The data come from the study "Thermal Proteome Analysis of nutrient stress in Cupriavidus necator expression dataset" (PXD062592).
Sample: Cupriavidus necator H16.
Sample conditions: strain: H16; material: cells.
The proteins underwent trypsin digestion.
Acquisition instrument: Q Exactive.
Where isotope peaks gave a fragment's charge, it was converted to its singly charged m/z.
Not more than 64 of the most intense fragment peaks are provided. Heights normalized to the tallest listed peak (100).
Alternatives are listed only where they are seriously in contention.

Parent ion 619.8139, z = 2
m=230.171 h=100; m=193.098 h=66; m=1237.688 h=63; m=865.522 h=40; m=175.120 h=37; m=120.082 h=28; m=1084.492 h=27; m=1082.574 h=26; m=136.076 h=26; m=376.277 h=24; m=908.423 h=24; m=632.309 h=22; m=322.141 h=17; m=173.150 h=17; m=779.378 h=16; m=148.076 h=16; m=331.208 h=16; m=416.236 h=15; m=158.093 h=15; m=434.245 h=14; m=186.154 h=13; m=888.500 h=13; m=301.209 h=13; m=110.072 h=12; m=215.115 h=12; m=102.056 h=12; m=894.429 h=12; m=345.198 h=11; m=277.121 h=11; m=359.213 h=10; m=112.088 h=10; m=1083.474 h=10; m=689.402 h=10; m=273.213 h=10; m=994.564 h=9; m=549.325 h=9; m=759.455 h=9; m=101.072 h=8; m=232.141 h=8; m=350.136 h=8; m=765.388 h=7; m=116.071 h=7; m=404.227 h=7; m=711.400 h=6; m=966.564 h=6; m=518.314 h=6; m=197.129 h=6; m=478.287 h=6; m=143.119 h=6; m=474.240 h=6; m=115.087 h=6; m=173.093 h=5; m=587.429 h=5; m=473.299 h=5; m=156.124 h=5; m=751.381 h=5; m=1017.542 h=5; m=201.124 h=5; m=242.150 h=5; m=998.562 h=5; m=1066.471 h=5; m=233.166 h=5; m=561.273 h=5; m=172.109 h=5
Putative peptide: [TMT6plex]-DESAFEVGR, confident, 99%
Mods: a TMT 6/10/11-plex tag on the N-terminus; Chemical formula: C50[13C]4H84N13[15N]O19; Matched intensity: 36%; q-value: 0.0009; Neutral mass: 1237.613 Da; Order not shown by the fragments: none
Annotated peaks: 230.171 [whole tag]; 175.120 [y1]; 120.082 [Imm-F]; 908.423 [b6]; 632.309 [b4]; 779.378 [b5]; 331.208 [y3]; 158.093 [y1-NH3]; 215.115 [y2-NH3]; 102.056 [Imm-E]; 894.429 [y8]; 345.198 [b1]; 112.088 [Imm-R-NH3]; 232.141 [y2]; 765.388 [y7]; 474.240 [b2]; 751.381 [a5]; 561.273 [b3]